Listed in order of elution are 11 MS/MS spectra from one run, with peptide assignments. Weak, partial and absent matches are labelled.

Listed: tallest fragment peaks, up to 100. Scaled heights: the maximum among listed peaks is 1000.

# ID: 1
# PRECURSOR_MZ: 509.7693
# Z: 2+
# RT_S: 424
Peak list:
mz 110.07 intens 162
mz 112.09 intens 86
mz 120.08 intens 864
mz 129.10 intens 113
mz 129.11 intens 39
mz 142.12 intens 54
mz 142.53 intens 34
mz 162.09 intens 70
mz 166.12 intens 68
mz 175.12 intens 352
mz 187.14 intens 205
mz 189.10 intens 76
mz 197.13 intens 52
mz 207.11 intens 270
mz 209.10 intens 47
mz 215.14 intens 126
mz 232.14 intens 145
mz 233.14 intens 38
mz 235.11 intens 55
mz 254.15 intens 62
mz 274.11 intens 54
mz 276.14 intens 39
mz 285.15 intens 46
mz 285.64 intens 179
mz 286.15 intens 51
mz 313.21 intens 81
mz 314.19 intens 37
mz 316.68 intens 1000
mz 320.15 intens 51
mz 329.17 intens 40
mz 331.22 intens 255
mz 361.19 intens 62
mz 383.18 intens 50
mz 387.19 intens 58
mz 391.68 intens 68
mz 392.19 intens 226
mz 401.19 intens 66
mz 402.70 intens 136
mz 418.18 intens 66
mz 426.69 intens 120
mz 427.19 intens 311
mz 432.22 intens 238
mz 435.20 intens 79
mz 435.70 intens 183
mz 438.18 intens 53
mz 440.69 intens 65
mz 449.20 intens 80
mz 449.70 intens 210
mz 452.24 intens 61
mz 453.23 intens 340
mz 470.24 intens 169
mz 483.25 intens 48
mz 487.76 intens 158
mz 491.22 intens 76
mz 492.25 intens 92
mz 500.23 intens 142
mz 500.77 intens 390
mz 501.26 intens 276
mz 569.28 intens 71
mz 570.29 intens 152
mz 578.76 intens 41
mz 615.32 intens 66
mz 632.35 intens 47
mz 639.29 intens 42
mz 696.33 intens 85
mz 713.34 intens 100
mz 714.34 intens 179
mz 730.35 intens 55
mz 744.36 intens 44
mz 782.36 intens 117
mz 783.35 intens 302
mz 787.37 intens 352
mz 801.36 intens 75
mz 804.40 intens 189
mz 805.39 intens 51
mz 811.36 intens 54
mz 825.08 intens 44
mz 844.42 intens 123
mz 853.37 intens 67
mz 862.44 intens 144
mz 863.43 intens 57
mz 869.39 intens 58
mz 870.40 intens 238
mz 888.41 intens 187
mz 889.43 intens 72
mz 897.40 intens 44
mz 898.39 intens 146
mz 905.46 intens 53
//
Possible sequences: {"LTGDTAERR": "favoured, 70%", "something else": "outside chance, 30%"}
Annotated peaks: 316.68 is y5^2 | 500.77 is p-H2O^2 | 175.12 is y1 | 787.37 is y7-NH3 | 453.23 is y8^2 | 501.26 is p-NH3^2 | 331.22 is y2 | 187.14 is a2 | 804.40 is y7 | 402.70 is y7^2 | 215.14 is b2 | 844.42 is b8 | 112.09 is Imm-R-NH3 | 313.21 is y2-H2O | 615.32 is y5-NH3 | 254.15 is b3-H2O | 387.19 is b4 | 730.35 is y6-NH3 | 274.11 is int(TGD) | 905.46 is y8 | 197.13 is b2-H2O | 632.35 is y5 | 129.11 is Imm-R | 314.19 is y2-NH3

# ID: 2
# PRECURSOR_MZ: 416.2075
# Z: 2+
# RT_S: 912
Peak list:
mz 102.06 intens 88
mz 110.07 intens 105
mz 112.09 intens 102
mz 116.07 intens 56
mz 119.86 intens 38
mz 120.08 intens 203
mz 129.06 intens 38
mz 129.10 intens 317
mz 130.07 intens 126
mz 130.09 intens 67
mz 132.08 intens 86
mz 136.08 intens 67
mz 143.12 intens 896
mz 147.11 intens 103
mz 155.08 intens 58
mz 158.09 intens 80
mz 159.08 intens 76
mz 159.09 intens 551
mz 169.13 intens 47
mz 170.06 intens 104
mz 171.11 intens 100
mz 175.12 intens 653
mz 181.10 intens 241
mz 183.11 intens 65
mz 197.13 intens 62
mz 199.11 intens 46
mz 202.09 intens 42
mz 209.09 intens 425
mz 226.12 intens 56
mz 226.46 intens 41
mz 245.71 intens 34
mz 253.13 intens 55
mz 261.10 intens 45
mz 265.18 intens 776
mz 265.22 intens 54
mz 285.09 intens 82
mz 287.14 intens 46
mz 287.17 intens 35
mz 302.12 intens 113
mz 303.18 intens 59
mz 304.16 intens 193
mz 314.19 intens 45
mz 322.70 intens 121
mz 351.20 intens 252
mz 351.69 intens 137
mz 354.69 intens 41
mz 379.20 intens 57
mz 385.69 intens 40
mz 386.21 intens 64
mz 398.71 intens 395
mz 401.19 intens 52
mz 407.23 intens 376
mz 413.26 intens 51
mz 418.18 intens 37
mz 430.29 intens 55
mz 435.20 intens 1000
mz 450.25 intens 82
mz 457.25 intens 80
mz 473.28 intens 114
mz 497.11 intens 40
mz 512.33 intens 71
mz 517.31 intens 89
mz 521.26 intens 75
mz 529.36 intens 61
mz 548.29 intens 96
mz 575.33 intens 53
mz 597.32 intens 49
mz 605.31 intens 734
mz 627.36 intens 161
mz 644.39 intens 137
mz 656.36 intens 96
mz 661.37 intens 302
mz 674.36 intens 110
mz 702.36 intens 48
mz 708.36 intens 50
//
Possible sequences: {"EPGIMER": "secure, 98%"}
Annotated peaks: 435.20 is y3 | 605.31 is y5 | 175.12 is y1 | 209.09 is b2-H2O | 304.16 is y2 | 351.69 is y6^2 | 112.09 is Imm-R-NH3 | 548.29 is y4 | 102.06 is a1 | 158.09 is y1-NH3 | 379.20 is b4-H2O | 702.36 is y6 | 287.14 is y2-NH3 | 199.11 is a2
Apparently also in the isolation window: HQAIFEAM(+15.99)AGR [z=3] - 303.18 is y3 | 450.25 is b4 | 521.26 is y5 | 597.32 is b5

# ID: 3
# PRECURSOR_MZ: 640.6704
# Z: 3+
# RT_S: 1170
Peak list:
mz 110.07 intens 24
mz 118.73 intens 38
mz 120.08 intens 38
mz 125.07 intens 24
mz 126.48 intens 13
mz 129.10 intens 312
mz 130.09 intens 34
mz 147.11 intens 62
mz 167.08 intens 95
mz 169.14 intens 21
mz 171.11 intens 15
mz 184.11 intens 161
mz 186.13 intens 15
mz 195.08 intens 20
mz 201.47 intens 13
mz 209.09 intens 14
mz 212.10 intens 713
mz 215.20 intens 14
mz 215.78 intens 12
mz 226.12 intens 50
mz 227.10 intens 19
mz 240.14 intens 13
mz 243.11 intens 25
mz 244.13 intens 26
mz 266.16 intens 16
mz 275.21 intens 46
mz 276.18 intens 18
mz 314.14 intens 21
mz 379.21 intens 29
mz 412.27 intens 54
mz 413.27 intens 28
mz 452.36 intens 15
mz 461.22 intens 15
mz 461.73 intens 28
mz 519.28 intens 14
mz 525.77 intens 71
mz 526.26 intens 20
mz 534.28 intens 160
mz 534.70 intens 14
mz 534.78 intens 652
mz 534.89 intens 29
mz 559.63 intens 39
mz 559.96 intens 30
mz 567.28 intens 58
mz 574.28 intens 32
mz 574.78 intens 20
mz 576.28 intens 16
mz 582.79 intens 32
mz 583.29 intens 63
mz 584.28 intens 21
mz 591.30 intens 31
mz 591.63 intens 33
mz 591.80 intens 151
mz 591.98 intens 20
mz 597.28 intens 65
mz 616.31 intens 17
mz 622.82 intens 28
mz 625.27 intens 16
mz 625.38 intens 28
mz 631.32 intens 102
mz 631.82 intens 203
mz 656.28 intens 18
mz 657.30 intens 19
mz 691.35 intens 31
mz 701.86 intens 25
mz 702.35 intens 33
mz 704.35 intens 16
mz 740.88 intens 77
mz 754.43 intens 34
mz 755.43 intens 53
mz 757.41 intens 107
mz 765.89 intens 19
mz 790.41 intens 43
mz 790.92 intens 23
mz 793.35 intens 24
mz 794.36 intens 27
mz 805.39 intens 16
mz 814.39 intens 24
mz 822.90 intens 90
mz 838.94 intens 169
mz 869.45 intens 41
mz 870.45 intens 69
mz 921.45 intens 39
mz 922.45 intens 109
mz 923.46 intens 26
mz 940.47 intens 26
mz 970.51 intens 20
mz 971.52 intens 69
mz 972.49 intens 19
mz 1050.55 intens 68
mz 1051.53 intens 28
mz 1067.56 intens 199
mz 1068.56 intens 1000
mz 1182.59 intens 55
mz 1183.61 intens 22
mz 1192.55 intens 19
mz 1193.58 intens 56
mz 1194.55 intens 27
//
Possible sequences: no reliable match

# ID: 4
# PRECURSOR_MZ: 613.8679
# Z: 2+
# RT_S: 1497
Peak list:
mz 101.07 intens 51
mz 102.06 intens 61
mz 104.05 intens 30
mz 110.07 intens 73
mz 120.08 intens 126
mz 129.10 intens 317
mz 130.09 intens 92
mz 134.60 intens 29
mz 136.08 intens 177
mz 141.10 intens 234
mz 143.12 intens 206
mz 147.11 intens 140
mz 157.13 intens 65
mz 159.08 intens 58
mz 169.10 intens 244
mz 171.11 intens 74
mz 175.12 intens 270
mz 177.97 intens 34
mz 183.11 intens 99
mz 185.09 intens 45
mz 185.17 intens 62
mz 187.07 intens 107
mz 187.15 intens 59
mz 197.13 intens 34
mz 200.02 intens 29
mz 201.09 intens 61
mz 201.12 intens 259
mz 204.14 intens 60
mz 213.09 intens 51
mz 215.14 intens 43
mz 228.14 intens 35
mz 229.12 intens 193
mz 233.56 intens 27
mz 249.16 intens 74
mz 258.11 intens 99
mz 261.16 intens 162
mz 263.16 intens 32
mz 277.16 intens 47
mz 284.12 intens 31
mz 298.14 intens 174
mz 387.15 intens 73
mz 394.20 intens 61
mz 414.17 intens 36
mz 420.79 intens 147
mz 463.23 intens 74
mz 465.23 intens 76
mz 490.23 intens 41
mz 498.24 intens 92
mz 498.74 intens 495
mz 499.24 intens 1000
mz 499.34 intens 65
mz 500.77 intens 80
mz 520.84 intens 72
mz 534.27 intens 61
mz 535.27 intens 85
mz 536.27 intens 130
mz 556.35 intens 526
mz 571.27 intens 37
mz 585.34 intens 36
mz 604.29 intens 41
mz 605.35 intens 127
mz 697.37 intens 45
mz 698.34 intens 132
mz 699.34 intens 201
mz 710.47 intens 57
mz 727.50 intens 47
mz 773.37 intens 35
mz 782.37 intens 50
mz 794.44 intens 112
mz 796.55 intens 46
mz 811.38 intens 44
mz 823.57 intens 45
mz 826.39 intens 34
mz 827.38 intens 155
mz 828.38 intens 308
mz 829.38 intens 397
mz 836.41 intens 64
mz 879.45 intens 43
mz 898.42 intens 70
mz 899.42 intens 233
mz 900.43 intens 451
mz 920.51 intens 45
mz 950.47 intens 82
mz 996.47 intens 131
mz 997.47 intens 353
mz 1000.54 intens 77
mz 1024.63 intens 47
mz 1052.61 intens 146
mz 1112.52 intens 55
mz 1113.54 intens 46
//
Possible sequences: unassigned

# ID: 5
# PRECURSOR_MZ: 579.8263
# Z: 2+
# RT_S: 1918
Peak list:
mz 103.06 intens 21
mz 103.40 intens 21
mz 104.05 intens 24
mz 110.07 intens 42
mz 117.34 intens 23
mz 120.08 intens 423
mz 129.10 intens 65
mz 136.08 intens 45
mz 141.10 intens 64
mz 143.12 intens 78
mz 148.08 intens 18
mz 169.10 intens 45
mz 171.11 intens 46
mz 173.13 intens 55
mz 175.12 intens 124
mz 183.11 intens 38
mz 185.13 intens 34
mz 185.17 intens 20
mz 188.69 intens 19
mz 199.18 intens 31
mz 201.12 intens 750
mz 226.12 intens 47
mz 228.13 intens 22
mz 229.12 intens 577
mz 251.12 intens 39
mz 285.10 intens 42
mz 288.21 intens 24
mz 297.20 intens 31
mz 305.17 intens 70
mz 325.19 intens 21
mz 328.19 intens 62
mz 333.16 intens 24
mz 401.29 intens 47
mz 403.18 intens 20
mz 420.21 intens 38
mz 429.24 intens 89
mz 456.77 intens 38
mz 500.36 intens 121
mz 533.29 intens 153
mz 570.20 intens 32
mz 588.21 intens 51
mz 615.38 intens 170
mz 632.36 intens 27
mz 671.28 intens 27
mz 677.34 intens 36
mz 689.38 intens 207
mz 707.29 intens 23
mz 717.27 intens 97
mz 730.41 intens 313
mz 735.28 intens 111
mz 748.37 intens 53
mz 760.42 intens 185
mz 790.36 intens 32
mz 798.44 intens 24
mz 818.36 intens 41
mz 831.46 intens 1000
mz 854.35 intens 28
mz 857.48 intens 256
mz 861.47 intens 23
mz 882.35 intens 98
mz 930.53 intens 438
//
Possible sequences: unknown

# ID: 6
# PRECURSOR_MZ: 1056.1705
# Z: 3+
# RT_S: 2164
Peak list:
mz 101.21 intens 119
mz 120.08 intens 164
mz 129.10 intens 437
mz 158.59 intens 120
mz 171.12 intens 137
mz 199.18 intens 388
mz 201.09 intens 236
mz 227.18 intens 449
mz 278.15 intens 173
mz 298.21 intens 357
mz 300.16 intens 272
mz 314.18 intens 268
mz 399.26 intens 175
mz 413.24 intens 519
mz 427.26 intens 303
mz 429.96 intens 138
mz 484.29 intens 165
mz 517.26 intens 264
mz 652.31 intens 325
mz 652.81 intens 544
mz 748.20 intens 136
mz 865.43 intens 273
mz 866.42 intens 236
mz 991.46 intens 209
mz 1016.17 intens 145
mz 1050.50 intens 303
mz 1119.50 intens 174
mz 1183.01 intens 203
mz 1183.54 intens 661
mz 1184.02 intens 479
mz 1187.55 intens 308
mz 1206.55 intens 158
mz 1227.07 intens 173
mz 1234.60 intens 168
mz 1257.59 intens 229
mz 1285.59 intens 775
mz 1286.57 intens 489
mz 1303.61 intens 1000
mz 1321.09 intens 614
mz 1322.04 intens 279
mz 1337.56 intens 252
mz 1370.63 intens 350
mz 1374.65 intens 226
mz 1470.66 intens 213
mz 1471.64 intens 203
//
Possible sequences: unknown

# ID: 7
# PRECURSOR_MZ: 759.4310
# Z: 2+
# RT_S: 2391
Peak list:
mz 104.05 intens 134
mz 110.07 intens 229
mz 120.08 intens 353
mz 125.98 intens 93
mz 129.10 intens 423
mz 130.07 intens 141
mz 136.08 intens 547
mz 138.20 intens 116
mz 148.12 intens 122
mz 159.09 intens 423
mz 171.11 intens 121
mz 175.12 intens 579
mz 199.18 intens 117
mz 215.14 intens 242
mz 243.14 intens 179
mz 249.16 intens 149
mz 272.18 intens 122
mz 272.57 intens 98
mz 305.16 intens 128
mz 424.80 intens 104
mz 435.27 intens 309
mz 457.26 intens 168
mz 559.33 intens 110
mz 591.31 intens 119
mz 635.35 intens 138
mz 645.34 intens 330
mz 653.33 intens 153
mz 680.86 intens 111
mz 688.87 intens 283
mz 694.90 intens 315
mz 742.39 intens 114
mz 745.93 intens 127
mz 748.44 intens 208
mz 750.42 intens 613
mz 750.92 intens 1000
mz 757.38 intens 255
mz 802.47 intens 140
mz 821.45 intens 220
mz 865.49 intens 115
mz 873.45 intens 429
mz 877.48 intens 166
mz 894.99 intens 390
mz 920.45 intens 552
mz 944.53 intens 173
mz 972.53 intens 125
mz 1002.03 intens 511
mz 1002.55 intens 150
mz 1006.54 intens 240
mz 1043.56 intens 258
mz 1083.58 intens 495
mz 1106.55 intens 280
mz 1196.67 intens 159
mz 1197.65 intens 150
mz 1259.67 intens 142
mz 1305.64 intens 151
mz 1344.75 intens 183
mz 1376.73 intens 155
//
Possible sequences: {"EILREELAEIFR": "probable, 90%"}
Annotated peaks: 750.92 is p-NH3^2 | 750.42 is p-H2O^2 | 175.12 is y1 | 1083.58 is b9 | 120.08 is Imm-F | 694.90 is y11^2 | 435.27 is y3 | 215.14 is a2 | 748.44 is y6 | 243.14 is b2 | 877.48 is y7 | 1196.67 is b10 | 635.35 is y5 | 305.16 is y2-NH3 | 865.49 is b7-H2O

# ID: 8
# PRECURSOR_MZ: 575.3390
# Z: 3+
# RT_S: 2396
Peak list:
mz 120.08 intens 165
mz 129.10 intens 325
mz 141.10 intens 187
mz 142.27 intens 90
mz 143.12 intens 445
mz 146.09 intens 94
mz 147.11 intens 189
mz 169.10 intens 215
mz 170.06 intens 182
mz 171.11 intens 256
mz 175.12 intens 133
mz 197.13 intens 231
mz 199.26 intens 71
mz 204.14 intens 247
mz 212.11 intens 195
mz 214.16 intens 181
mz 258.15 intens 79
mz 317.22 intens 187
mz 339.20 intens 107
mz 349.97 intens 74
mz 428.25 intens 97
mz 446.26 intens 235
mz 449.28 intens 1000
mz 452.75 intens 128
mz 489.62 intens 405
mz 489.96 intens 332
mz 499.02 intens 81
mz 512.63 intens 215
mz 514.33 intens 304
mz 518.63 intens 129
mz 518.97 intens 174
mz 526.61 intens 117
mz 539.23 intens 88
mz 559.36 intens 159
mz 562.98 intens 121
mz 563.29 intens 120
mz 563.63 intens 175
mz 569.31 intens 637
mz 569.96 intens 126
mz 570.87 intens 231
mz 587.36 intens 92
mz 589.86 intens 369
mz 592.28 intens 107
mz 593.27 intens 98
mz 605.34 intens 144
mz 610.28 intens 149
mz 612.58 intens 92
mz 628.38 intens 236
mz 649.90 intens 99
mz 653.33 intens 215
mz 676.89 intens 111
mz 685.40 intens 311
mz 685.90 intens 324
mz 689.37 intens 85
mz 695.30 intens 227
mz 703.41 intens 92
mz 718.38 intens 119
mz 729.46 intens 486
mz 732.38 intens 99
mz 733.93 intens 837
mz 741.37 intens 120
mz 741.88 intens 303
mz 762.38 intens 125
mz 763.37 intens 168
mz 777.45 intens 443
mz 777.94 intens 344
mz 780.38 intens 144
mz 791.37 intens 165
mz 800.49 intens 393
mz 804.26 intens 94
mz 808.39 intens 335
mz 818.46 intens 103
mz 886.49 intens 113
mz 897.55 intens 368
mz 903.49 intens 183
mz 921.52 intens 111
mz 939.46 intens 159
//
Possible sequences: {"GLSPNDLTAGLLAGLRR": "probable, 90%"}
Annotated peaks: 733.93 is y14^2 | 143.12 is a2 | 777.45 is y15^2 | 685.90 is y13^2 iso1 | 685.40 is y13^2 | 514.33 is y10^2 | 171.11 is b2 | 628.38 is y12^2 | 570.87 is y11^2 | 518.97 is y15^3 iso1 | 780.38 is b8-H2O | 175.12 is y1 | 518.63 is y15^3 | 676.89 is y13-NH3^2 | 258.15 is b3

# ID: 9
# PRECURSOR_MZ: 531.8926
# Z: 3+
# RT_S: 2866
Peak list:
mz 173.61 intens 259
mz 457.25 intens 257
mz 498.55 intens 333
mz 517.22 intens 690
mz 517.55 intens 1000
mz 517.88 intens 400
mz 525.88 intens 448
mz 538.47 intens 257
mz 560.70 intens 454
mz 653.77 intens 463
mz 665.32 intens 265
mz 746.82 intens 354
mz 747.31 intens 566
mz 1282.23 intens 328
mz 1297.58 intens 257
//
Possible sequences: no confident match

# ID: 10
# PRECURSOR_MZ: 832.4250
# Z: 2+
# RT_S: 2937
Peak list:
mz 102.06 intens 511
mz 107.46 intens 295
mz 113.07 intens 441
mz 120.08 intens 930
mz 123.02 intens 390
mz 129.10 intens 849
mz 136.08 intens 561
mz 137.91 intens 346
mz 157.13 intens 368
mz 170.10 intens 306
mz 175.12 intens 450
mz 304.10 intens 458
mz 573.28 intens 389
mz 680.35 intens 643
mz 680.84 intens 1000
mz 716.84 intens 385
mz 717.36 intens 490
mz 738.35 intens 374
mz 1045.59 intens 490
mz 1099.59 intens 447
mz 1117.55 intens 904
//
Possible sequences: none found

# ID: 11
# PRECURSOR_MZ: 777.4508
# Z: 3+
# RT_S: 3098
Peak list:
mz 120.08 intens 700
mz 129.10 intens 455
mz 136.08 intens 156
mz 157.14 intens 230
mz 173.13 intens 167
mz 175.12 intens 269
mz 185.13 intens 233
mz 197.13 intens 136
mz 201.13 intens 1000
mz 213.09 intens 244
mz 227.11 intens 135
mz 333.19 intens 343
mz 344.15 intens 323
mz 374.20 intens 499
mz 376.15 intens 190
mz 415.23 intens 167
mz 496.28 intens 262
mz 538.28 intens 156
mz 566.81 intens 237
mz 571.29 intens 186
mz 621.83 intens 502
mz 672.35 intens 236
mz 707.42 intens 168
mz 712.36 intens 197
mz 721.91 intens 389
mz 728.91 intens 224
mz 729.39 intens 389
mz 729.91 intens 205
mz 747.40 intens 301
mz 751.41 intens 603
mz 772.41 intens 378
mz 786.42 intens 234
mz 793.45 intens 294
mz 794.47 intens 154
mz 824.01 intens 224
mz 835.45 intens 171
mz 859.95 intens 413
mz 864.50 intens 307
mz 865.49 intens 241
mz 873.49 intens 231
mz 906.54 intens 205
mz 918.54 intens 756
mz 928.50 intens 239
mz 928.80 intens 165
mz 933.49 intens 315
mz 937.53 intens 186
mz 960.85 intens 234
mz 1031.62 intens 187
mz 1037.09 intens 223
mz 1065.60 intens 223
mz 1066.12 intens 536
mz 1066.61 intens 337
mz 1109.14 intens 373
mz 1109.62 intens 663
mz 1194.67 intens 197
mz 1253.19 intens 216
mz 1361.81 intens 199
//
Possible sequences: {"LSGPTDIALTKLDVLSGLFEIK": "probable, 85%", "something else": "outside chance, 15%"}
Annotated peaks: 201.13 is b2 | 120.08 is Imm-F | 129.10 is y1-H2O | 1109.14 is y21^2 | 793.45 is y7 | 824.01 is y15^2 | 1037.09 is y19^2 | 1065.60 is y20^2 | 906.54 is y8 | 1361.81 is y12 | 173.13 is a2

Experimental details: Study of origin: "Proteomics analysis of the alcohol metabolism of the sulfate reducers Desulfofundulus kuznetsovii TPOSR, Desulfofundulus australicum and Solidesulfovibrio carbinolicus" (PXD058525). Sample details: material: cells; genotype: wild type; treatment: electron donor: methanol; dose: 20 mM; medium: sulfate basal medium with cobalt and vitamin B12; time: mid-exponential phase. Enzymatic digestion was performed using trypsin. Instrument = Orbitrap Exploris 480; fragmentation = HCD.